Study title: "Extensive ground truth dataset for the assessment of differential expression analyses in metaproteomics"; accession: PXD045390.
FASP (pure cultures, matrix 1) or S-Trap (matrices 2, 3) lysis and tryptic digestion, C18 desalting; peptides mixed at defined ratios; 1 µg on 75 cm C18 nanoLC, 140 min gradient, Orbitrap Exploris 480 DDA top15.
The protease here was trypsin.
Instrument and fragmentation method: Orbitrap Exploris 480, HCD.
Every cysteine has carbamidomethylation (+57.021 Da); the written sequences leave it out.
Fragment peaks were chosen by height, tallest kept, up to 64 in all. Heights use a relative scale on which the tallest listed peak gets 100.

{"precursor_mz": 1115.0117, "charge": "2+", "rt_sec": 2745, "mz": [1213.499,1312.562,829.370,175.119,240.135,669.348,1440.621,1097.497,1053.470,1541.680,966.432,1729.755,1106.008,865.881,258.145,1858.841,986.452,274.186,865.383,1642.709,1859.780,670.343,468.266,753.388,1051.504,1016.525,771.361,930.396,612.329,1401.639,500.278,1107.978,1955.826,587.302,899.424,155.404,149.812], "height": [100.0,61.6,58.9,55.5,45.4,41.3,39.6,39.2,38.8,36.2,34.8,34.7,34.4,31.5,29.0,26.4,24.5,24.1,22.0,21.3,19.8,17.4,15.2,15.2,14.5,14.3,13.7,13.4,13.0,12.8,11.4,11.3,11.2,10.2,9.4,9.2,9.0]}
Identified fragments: 175.119 [y1]; 240.135 [b3-H2O]; 258.145 [b3]; 274.186 [y2]; 468.266 [y4]; 500.278 [b5]; 587.302 [b6]; 612.329 [y6]; 669.348 [y7]; 670.343 [b7-H2O]; 829.370 [y8]; 865.383 [y16^2]; 865.881 [y16^2 iso1]; 966.432 [y9]; 986.452 [y18^2]; 1016.525 [b10]; 1053.470 [y10]; 1106.008 [prec-H2O^2]; 1213.499 [y11]; 1312.562 [y12]; 1440.621 [y13]; 1541.680 [y14]; 1642.709 [y15]; 1729.755 [y16]; 1955.826 [b19]
Match: ASVLESTTQVCSHCGGSGHVR
ID confidence: 99%
Modifications: only the fixed ones
Molecular formula: C88H145N31O33S2
Error: +1.2 ppm
Share of listed intensity explained: 81%
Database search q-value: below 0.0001